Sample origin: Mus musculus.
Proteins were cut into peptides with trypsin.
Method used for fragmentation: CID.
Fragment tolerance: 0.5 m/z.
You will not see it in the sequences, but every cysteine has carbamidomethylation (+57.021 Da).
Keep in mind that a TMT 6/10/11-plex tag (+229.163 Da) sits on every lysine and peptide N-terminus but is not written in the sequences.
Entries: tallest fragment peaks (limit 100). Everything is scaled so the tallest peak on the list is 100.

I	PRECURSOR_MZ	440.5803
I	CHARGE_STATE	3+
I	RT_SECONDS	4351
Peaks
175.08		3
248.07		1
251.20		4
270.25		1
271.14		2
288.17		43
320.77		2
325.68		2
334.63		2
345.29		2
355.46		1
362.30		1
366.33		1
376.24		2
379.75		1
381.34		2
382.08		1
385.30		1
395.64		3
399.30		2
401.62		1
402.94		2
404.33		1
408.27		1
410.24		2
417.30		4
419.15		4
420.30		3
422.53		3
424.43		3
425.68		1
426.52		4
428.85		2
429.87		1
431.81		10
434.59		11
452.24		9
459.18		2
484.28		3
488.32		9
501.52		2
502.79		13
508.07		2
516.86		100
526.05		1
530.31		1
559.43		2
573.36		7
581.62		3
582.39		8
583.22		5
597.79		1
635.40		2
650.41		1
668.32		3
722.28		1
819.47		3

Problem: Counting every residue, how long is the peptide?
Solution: 9 residues.

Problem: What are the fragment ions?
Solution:
516.86,b7++
288.17,y2
434.59,precursor-H2O+++
452.24,b6++
488.32,y4 or y8++
573.36,b8++
251.20,b2++
417.30,y3
175.08,y1
819.47,y7
484.28,b2-NH3
635.40,y5
345.29,b1
271.14,y2-NH3

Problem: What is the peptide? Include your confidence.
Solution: DRPSFAELR [0.99]

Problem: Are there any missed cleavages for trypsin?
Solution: Zero.

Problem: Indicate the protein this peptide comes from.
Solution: Tyrosine-protein kinase receptor UFO (Axl, Q00993), residues 786 to 794.

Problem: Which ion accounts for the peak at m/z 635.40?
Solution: m/z 635.40 is due to y5, that is, the last 5 residues (FAELR), charge 1+.

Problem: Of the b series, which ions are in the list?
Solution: b1, b2, b6, b7 and b8.